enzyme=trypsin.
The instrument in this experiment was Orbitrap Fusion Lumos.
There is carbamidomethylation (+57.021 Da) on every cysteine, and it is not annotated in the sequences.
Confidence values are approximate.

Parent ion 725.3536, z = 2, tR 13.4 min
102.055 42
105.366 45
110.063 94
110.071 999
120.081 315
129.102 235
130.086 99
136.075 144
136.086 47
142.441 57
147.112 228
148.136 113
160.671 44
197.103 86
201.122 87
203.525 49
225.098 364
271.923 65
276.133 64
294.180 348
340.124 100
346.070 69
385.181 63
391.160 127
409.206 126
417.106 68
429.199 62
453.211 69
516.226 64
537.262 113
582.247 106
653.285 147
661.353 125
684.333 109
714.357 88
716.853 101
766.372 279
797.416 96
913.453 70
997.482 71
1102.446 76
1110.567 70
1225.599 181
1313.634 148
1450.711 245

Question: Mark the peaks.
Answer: 110.071 [immonium H], 225.098 [b2], 294.180 [y2], 120.081 [immonium F], 766.372 [b7], 129.102 [y1-H2O], 147.112 [y1], 1225.599 [y10], 653.285 [b6], 391.160 [int FQD], 409.206 [y3], 537.262 [y4], 684.333 [y5], 582.247 [b5], 340.124 [b3], 130.086 [y1-NH3], 797.416 [y6], 197.103 [a2], 997.482 [y8], 1110.567 [y9], 453.211 [b4], 276.133 [int FQ], 429.199 [int DLEA], 102.055 [immonium E]

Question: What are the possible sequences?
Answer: HSDLEALFQDFK, 0.99

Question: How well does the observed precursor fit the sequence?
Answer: From the calculated m/z, 725.3541, an error of -0.7 ppm follows.

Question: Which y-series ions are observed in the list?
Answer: y1, y2, y3, y4, y5, y6, y8, y9 and y10.